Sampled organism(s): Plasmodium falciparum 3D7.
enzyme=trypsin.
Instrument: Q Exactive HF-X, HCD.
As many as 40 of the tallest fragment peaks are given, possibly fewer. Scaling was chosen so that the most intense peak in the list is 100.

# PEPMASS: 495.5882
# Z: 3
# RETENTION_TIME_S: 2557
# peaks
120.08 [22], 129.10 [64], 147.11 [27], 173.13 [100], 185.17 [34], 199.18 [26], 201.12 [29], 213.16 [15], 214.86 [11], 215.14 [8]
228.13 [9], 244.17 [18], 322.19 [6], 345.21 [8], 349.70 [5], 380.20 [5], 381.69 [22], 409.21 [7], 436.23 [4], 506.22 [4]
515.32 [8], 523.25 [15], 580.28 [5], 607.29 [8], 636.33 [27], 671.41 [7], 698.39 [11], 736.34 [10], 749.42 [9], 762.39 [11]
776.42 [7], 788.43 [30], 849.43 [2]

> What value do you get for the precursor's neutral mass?
With 1.00728 as the proton mass, (m/z − 1.00728) × 3 = 1483.743 Da.

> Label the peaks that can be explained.
147.11  y1
409.21  y3
523.25  y4
749.42  y6
322.19  b3
436.23  b4
607.29  b6
736.34  b7
849.43  b8
129.10  y1-H2O
506.22  y4-NH3
120.08  imm F

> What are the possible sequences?
1) AHLNNGEIINFDK [0.99]

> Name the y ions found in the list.
y1, y3, y4 and y6.